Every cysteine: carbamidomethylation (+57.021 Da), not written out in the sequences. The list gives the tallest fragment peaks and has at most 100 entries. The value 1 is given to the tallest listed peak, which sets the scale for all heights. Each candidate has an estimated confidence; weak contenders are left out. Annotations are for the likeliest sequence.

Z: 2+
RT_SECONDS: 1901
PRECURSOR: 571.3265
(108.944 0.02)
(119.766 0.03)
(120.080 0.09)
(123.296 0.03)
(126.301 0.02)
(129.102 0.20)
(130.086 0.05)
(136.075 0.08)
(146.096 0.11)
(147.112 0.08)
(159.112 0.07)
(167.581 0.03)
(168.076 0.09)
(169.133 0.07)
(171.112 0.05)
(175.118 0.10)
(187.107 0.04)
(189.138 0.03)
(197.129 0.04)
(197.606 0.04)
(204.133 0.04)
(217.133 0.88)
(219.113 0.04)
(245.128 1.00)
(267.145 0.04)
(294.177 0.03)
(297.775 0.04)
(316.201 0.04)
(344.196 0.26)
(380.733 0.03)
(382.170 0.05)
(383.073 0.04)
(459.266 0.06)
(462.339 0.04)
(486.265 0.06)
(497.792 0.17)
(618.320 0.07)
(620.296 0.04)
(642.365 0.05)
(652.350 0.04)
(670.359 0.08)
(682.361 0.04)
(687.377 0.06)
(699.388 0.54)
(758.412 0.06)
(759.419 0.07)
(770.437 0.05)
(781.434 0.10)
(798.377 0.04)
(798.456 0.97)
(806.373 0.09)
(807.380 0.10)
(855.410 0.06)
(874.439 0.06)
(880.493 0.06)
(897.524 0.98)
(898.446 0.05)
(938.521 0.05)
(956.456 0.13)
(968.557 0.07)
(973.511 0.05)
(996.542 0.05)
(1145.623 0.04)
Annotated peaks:
  147.11 y1
  204.13 y2
  486.27 y5
  642.37 y6
  699.39 y7
  798.46 y8
  897.52 y9
  968.56 y10
  245.13 b2
  344.20 b3
  938.52 b9
  129.10 y1-H2O
  130.09 y1-NH3
  187.11 y2-NH3
  682.36 y7-NH3
  781.43 y8-NH3
  880.49 y9-NH3
  146.10 a1
  217.13 a2
  316.20 a3
  171.11 internal AV
  120.08 F immonium
Putative peptide: [Delta:H(2)C(2)]-FAVVGRPNAGK, probability 80%

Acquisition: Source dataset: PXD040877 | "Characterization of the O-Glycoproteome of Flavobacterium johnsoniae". Organism: Flavobacterium johnsoniae UW101. Recorded for this sample: strain: UW101; extract: SDS-PAGE gel bands, trypsin digest. Peptides were produced with trypsin as the protease. Run on Orbitrap Fusion Lumos.